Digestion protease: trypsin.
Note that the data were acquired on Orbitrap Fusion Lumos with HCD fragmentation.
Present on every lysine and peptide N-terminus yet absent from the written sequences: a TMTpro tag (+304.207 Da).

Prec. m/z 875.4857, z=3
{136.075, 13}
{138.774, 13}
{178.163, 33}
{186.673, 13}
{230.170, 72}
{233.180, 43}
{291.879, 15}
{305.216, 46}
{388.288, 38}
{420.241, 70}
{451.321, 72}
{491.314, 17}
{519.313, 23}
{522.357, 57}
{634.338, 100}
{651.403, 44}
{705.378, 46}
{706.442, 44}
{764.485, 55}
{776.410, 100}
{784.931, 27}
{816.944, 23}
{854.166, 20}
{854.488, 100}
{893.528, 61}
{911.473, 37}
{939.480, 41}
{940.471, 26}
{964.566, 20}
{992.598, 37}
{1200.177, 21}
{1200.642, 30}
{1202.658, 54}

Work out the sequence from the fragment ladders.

With m/z 875.4857 and charge 3+, the precursor has a neutral mass of 2623.435 Da.

y fragments, read from the C-terminus, starting with one water and one proton (19.018):
y1 451.321: +432.303 = K(+304.21)
y2 522.357: +71.036 = A
y3 651.403: +129.046 = E
y4 764.485: +113.082 = L/I
y5 893.528: +129.043 = E
y6 992.598: +99.070 = V
Beyond the last y ion, up to the whole peptide (MH+): 1631.84 = a stretch of undetermined residues

b ladder, starting at 1.007 for a proton, read from the N-terminus:
b1 420.241: +419.234 = D with the terminal +304.21
b2 519.313: +99.072 = V
b3 634.338: +115.025 = D
b4 705.378: +71.040 = A
b5 776.410: +71.032 = A
b6 939.480: +163.070 = Y

Between the cleavages of b 939.480 and y 992.598, by the precursor mass: 693.37 = a stretch of undetermined residues

Together the steps give DVDAAY{693.37}VELEAK, with each open stretch written as its mass. Mass does not tell L from I, so L stands for either.

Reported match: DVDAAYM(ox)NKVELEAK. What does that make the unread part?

693.37 = M(ox)NK(tmtpro) (calculated 693.380)
Peptide mass: 2623.435 Da (calculated).

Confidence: 0.99
Peak assignments:
136.08  imm Y
305.22  intact tag
420.24  b1
451.32  y1
491.31  a2
519.31  b2
522.36  y2
634.34  b3
651.40  y3
705.38  b4
764.49  y4
776.41  b5
816.94  b9²⁺
893.53  y5
939.48  b6
992.60  y6